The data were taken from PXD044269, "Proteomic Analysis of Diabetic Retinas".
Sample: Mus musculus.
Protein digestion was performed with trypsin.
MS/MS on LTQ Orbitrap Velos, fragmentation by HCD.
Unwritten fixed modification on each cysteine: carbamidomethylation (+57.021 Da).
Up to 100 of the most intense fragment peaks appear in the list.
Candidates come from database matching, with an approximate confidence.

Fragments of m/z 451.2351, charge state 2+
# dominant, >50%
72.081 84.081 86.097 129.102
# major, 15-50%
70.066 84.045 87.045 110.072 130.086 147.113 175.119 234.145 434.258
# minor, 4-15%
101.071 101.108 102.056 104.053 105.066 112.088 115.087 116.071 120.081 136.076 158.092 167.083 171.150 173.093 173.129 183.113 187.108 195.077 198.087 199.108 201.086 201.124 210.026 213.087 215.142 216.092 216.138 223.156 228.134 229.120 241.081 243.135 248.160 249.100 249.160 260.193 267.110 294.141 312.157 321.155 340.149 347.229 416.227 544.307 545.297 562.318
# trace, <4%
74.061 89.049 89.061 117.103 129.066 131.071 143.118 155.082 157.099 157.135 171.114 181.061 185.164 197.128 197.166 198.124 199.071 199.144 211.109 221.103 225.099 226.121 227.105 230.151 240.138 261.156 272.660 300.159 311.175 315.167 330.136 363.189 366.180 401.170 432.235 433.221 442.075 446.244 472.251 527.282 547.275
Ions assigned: 72.081 immonium V, 84.045 a1, 84.081 immonium K-NH3, 86.097 immonium L/I, 101.071 immonium Q, 101.108 immonium K, 102.056 immonium E, 129.102 y1-H2O, 130.086 y1-NH3, 147.113 y1, 213.087 a2, 234.145 y2, 241.081 b2, 272.660 y5-H2O²⁺, 312.157 a3, 315.167 VQS internal, 340.149 b3, 347.229 y3, 434.258 y4, 544.307 y5-H2O, 545.297 y5-NH3, 562.318 y5
Putative peptide: [-17.0265]-QEVQSLSK (very strong, 99%)
Mods: cyclisation to pyroglutamate on the N-terminus
Calculated monoisotopic mass: 900.4553 Da
Precursor mass error: +0.4 ppm
Intensity explained: 55%
Backbone bonds with an ion: 6 of 7
Protein match: Dihydropyrimidinase-related protein 3 (Dpysl3, Q62188)
Neutral mass: 900.456 Da
Residues the ladder does not order: Q1-E2